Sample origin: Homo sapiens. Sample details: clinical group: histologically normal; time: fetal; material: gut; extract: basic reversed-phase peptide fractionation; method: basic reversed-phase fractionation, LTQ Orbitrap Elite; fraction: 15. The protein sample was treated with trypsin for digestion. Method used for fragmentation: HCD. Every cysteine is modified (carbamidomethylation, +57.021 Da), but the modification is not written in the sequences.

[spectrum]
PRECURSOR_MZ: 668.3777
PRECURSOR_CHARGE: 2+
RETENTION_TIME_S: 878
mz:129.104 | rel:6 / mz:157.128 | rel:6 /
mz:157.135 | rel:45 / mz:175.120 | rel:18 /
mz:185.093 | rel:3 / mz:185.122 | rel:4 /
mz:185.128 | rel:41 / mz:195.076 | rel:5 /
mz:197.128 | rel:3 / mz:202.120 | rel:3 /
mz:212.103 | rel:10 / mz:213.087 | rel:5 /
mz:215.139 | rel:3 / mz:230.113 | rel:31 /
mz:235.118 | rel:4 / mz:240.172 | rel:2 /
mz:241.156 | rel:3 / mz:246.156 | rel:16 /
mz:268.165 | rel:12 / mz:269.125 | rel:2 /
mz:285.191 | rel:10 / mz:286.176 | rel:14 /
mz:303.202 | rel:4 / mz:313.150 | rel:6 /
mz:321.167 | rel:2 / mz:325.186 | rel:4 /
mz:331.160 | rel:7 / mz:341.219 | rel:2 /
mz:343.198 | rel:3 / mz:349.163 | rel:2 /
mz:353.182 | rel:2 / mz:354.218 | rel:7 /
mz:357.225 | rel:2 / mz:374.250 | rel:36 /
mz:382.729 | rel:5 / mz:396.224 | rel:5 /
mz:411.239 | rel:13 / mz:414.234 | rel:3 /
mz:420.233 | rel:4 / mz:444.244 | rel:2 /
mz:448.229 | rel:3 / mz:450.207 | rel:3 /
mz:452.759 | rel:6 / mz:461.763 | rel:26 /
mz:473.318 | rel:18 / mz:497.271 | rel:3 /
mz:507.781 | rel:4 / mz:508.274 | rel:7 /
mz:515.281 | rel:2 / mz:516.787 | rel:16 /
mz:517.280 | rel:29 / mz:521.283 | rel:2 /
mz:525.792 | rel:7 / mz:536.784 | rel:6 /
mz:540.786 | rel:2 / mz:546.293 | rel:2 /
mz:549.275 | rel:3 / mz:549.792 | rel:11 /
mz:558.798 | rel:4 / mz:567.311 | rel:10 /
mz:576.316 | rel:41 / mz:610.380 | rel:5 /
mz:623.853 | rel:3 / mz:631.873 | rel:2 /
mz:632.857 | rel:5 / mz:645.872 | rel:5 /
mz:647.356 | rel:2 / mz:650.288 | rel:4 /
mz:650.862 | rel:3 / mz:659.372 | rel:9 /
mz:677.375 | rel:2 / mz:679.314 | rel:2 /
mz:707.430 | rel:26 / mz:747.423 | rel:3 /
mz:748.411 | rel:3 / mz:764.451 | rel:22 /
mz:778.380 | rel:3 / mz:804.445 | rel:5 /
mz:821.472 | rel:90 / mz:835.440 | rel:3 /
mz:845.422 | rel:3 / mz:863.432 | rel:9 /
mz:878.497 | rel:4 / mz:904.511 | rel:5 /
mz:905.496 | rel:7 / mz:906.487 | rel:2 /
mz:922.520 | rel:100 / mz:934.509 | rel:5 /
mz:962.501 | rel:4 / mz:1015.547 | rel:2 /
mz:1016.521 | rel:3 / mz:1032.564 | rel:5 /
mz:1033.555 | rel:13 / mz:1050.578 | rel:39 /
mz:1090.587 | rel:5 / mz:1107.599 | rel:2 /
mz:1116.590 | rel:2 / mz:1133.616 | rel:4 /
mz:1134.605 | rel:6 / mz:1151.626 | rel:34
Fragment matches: 175.12 [y1 +R], 246.16 [y2 +A], 374.25 [y3 +K], 473.32 [y4 +V], 610.38 [y5 +H], 707.43 [y6 +P], 354.22 [y6^2], 764.45 [y7 +G], 382.73 [y7^2], 821.47 [y8 +G], 411.24 [y8^2], 922.52 [y9 +T], 461.76 [y9^2], 1050.58 [y10 +Q], 525.79 [y10^2], 1151.63 [y11 +T], 576.32 [y11^2], 632.86 [y12^2 +L], 185.13 [b2 +AL], 286.18 [b3 +T], 414.23 [b4 +Q], 515.28 [b5 +T], 863.43 [b9], 962.50 [b10 +V], 357.23 [y3-17], 747.42 [y7-17], 804.45 [y8-17], 904.51 [y9-18], 905.50 [y9-17], 452.76 [y9-18^2], 1032.56 [y10-18], 1033.56 [y10-17], 516.79 [y10-18^2], 517.28 [y10-17^2], 1133.62 [y11-18], 1134.61 [y11-17], 567.31 [y11-18^2], 623.85 [y12-18^2], 268.17 [b3-18], 396.22 [b4-18], 497.27 [b5-18], 845.42 [b9-18], 157.14 [a2], 835.44 [a9], 934.51 [a10], 659.37 [precursor-18^2], 197.13 [internal-LT-18], 202.12 [internal-TQ-28], 212.10 [internal-GGP], 215.14 [internal-LT], 230.11 [internal-TQ], 235.12 [internal-PH], 313.15 [internal-TGGP], 325.19 [internal-LTQ-18], 331.16 [internal-TQT], 343.20 [internal-LTQ], 349.16 [internal-GGPH], 444.24 [internal-LTQT]
Candidates: {"ALTQTGGPHVKAR": 0.99}
Modifications: none; Formula: C57H98N20O17; Monoisotopic mass: 1334.7419 Da; Share of listed intensity explained: 85%; Bond coverage: 12 of 12; Protein match: Filamin-A (FLNA, P21333); Species: Homo sapiens; Measured neutral mass: 1334.741 Da; Residues whose order the peaks leave open: none